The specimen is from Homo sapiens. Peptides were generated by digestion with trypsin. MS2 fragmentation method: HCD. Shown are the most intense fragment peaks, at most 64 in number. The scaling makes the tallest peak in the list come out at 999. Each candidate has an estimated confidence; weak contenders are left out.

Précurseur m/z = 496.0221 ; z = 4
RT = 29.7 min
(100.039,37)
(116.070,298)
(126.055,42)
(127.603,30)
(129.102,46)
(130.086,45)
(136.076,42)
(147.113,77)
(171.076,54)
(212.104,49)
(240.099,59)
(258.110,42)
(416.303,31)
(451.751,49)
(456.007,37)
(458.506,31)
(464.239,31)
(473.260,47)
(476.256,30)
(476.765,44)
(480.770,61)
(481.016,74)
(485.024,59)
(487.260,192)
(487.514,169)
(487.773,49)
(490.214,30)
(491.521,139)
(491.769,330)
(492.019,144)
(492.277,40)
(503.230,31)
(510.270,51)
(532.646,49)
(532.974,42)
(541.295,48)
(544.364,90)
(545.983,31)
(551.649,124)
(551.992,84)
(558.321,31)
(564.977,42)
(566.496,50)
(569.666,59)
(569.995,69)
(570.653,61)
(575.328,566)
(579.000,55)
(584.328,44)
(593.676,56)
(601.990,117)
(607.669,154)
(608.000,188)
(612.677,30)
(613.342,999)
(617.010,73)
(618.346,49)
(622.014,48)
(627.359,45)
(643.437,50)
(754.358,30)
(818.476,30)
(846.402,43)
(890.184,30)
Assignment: [+42.0106]-TNAGPRDRELWVQRLK
Reliability: 0.99
Alternative assignments: none
Formula: C86H141N29O25 | Explained intensity: 54% | Protein match: Ubiquitin-fold modifier-conjugating enzyme 1 (UFC1, Q9Y3C8) | Protein positions: 18-33 | Organism: Homo sapiens | Neutral mass: 1980.059 Da | Residues whose order the peaks leave open: P5-D7, R8-W11, R14-L15
Ion assignments:
613.342 → y15^3
575.328 → y14^3
491.769 → precursor-NH3^4
116.070 → a1
492.019 → precursor-NH3^4 M+1
491.521 → precursor-H2O^4
551.649 → y13^3
544.364 → y4
147.113 → y1
240.099 → b2-H2O
643.437 → y5
532.646 → y12^3
129.102 → y1-H2O
130.086 → y1-NH3
258.110 → b2
416.303 → y3
818.476 → y13-NH3^2
754.358 → b7